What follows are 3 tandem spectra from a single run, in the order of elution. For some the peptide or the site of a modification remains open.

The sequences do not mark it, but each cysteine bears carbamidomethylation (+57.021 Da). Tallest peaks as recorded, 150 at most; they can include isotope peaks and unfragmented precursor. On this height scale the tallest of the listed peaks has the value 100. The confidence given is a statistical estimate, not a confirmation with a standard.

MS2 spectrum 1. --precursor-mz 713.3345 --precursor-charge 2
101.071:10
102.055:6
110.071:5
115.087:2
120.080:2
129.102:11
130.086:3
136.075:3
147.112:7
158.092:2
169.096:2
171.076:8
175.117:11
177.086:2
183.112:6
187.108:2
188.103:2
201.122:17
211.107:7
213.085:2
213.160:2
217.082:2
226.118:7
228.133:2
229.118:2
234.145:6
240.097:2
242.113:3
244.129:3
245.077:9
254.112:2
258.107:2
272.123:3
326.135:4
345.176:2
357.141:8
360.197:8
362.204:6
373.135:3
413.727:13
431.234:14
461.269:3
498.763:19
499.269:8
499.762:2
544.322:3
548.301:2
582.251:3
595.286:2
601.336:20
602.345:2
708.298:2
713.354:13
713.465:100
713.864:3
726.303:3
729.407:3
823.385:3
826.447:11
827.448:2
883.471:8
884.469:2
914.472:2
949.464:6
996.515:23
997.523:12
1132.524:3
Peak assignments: none
ID: no reliable match

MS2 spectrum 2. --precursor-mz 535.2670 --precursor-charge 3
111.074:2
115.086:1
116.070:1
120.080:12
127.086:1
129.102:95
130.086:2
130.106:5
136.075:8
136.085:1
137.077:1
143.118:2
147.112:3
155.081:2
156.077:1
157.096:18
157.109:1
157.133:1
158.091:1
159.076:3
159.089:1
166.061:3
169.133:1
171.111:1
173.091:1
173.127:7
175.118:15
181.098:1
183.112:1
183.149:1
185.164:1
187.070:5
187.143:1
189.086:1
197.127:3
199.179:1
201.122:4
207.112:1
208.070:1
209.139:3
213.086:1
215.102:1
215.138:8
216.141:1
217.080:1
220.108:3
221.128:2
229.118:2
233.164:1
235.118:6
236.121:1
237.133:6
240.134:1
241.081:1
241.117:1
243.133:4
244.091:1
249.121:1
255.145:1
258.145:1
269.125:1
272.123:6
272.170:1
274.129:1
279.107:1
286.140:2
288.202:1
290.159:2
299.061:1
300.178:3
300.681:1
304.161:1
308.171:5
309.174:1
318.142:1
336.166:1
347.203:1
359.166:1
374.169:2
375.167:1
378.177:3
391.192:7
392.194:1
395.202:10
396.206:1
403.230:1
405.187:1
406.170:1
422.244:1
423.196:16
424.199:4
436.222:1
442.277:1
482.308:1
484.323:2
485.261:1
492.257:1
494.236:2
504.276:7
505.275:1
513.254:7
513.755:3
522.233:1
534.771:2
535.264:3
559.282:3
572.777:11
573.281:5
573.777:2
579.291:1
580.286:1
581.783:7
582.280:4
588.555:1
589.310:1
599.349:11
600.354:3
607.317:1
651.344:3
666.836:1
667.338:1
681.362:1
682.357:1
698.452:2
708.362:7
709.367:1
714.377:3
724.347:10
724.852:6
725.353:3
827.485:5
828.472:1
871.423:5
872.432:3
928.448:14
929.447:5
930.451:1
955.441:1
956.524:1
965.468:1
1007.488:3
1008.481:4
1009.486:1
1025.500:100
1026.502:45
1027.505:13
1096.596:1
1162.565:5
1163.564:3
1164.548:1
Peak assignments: none
ID: not identified

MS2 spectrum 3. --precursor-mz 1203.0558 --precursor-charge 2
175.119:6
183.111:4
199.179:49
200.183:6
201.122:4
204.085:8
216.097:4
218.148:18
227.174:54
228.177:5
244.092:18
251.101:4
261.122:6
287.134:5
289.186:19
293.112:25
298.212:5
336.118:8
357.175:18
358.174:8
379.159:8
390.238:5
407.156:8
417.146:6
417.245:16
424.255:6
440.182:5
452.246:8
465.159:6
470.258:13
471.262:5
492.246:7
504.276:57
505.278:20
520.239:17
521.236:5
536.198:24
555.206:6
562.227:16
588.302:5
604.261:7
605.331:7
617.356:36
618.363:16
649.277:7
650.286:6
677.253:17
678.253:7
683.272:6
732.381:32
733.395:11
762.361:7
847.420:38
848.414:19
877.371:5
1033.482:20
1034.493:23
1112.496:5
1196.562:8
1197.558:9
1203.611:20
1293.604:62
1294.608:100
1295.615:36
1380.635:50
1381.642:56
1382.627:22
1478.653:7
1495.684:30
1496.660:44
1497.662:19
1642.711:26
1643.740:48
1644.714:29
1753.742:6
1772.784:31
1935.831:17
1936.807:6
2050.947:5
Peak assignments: none
ID: unassigned
Several fragments fit a peptide of similar m/z: ILAGDYEFDSPYWDDISQAAK, 2+, precursor 1202.55. Ions: y2 218.15, b2 227.17, y3 289.19, b3 298.21, y4 417.25, b5 470.26, y5 504.28, y8 847.42, y10 1196.56, y11 1293.60, y12 1380.64

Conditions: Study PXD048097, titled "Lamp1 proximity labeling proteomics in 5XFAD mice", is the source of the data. This one is from Mus musculus. Conditions of this sample: treatment: proximity labeling with Lamp1 bait. Digestion enzyme: trypsin. Measured on Q Exactive (HCD).